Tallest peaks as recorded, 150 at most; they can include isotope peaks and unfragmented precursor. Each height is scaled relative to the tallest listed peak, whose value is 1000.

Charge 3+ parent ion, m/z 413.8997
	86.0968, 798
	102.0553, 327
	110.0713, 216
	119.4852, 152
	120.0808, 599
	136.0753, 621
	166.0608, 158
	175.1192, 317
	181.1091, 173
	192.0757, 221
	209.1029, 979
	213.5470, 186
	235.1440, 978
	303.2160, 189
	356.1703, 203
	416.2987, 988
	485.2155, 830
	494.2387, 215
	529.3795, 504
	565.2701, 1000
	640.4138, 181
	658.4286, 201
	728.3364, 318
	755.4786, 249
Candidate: AHFEPELIRK (confidence 0.99)
Theoretical neutral mass: 1238.6772 Da; Precursor error: +0.1 ppm; Order not fixed by the main ion series: A1-H2, R9-K10
Identified fragments:
416.2987	y3
209.1029	b2
485.2155	b4
86.0968	Imm-L/I
120.0808	Imm-F
529.3795	y4
102.0553	Imm-E
755.4786	y6
110.0713	Imm-H
356.1703	b3
658.4286	y5
303.2160	y2
640.4138	y5-H2O
181.1091	a2

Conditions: The specimen is from Microbacterium sp. The protease here was trypsin. Acquired on Q Exactive HF.